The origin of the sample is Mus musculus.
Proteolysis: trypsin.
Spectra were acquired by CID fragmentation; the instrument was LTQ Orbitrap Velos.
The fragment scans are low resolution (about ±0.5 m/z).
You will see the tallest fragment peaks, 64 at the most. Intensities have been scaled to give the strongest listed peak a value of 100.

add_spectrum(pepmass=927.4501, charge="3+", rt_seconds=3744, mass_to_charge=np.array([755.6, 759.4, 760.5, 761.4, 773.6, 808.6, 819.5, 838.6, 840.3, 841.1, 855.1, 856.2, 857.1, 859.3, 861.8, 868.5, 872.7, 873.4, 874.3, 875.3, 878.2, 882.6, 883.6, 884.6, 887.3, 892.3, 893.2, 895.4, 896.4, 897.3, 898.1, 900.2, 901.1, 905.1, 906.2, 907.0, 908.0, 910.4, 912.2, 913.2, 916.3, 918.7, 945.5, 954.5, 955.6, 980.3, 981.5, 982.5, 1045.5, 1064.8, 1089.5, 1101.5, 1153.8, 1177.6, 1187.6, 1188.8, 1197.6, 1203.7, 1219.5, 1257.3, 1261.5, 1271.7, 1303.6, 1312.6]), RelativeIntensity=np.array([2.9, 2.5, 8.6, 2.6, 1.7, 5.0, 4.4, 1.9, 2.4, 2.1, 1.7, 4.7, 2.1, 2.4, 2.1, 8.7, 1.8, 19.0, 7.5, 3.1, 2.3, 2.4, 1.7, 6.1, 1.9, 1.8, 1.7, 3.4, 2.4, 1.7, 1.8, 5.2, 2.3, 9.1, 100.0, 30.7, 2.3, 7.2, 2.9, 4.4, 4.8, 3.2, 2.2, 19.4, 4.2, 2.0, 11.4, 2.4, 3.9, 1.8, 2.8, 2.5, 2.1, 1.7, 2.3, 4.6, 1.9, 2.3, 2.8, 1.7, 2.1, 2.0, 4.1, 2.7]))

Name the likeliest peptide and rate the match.
[TMT6plex]-LSLM[Oxidation]EPESEFRDIDNPSAEAER
Confidence: high

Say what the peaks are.
759.4 y7; 760.5 y13++; 819.5 b5; 868.5 y15++; 873.4 y8; 874.3 y8 M+1; 954.5 b14++; 981.5 y17++; 1045.5 b7; 1101.5 y10; 1261.5 b9

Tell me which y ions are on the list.
y7, y8, y10, y13, y15 and y17.

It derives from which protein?
Perilipin-1 (Plin1, Q8CGN5), residues 409 to 430.

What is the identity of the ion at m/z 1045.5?
The peak at m/z 1045.5 belongs to b7, i.e. the first 7 residues (LSLMEPE), charge 1+.